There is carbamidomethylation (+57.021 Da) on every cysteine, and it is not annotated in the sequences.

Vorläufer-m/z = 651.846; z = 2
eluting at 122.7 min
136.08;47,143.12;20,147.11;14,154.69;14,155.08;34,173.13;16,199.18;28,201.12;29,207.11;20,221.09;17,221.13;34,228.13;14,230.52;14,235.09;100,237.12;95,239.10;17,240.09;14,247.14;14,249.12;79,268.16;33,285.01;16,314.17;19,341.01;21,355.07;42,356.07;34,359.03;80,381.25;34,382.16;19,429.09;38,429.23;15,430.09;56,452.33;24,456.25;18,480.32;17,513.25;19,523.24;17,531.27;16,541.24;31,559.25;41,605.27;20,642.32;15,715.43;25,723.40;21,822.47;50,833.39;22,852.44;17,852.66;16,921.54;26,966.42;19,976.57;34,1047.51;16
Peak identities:
y2: 235.09
y3: 382.16
b2: 155.08
b3: 268.16
b4: 381.25
b5: 480.32
b7: 723.40
b8: 822.47
b9: 921.54
internal DVV: 314.17
Sequences that fit:
1. GPLLVQDVVFTD (confidence 0.99)
Formula: C60H95N13O19
Bond coverage: 8 of 11
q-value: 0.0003
Measured neutral mass: 1301.677 Da

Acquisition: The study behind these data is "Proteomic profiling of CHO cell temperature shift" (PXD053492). The material is from Cricetulus griseus. Proteins were digested with trypsin. The instrument in this experiment was Orbitrap Eclipse; ions were fragmented by HCD.